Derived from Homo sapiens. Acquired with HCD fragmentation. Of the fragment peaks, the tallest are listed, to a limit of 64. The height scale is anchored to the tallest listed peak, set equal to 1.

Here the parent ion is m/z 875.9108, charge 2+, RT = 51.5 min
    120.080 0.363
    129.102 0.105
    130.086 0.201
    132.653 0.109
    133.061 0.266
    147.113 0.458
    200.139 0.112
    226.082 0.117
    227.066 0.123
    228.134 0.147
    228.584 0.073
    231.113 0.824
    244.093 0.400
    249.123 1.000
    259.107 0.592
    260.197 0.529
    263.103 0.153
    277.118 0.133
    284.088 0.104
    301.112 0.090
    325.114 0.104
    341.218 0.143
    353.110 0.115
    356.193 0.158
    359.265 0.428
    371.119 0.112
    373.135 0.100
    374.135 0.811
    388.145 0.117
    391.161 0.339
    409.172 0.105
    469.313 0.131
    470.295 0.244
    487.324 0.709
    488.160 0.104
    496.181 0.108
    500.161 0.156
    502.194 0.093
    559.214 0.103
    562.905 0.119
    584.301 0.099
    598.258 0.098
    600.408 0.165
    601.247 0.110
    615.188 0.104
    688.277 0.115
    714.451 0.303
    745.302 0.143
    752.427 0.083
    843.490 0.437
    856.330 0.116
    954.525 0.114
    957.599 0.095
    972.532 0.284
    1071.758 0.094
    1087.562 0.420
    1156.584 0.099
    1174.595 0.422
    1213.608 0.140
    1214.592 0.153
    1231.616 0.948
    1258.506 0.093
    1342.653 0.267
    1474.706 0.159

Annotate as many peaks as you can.
a_2 = 249.123 | y_11 = 1231.616 | b_3-H2O = 374.135 | y_4 = 487.324 | b_2-H2O = 259.107 | y_2 = 260.197 | y_1 = 147.113 | y_7 = 843.490 | y_3 = 359.265 | y_10 = 1174.595 | y_9 = 1087.562 | int. DQ = 244.093 | immonium F = 120.080 | int. FDQ = 391.161 | y_6 = 714.451 | y_8 = 972.532 | y_12-NH3 = 1342.653 | y_4-NH3 = 470.295 | y_1-NH3 = 130.086 | y_5 = 600.408 | y_13 = 1474.706 | int. NIQ = 356.193 | int. FD = 263.103 | y_11-NH3 = 1214.592 | int. NI = 228.134 | int. IQV = 341.218 | y_11-H2O = 1213.608 | b_2 = 277.118 | y_4-H2O = 469.313 | int. DQGS = 388.145 | y_8-H2O = 954.525 | int. NI-CO = 200.139 | y_1-H2O = 129.102 | int. DEEN = 488.160 | b_5-H2O = 559.214 | int. EEN = 373.135 | y_10-H2O = 1156.584 | b_4-H2O = 502.194 | int. DQG = 301.112

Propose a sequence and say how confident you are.
EFDQGSDEENIQVLK - confident, 99%

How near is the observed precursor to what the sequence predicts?
Since the calculated m/z is 875.9101, the error works out to +0.8 ppm.